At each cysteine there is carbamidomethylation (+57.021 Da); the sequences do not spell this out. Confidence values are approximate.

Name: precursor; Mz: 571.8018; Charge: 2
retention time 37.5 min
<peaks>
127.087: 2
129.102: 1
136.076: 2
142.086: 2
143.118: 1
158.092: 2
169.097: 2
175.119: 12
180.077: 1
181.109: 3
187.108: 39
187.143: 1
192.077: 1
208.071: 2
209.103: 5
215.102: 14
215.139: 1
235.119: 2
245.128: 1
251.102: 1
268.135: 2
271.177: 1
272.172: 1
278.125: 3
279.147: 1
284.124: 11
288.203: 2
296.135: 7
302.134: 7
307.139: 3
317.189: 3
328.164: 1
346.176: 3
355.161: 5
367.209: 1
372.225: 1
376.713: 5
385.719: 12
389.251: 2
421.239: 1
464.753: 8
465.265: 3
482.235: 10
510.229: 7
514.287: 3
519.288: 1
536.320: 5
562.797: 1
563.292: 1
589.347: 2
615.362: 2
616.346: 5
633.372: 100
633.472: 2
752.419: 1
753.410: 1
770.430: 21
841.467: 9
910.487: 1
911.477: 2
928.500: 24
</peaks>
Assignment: DVSAHPFTIR
Estimated confidence: 99%
Other possibilities: none found
Mods: none
Formula: C51H79N15O15
Calculated monoisotopic mass: 1141.5880 Da
Precursor error: +0.9 ppm
Bonds covered: 9 of 9
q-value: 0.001
Termini: one end was not made by the enzyme
Order not fixed by the main ion series: none
Peak labels:
175.12 → y_1
288.20 → y_2
389.25 → y_3
536.32 → y_4
633.37 → y_5
317.19 → y_5 2+
770.43 → y_6
385.72 → y_6 2+
841.47 → y_7
421.24 → y_7 2+
928.50 → y_8
464.75 → y_8 2+
514.29 → y_9 2+
215.10 → b_2
302.13 → b_3
510.23 → b_5
158.09 → y_1-NH3
271.18 → y_2-NH3
372.23 → y_3-NH3
519.29 → y_4-NH3
615.36 → y_5-H2O
616.35 → y_5-NH3
752.42 → y_6-H2O
753.41 → y_6-NH3
376.71 → y_6-H2O 2+
910.49 → y_8-H2O
911.48 → y_8-NH3
284.12 → b_3-H2O
355.16 → b_4-H2O
187.11 → a_2
482.24 → a_5
562.80 → prec-H2O 2+
563.29 → prec-NH3 2+
181.11 → AH-CO internal
187.14 → TI-CO internal
209.10 → AH internal
215.14 → TI internal
235.12 → HP internal
245.13 → PF internal
278.13 → SAH-H2O internal
296.14 → SAH internal
328.16 → PFT-H2O internal
346.18 → PFT internal

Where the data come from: Recorded for this sample: organism: Metallosphaera javensis; material: whole cells; treatment: none (host monoculture). Digestion: trypsin. Fragmentation by HCD; spectra measured on Orbitrap Exploris 480.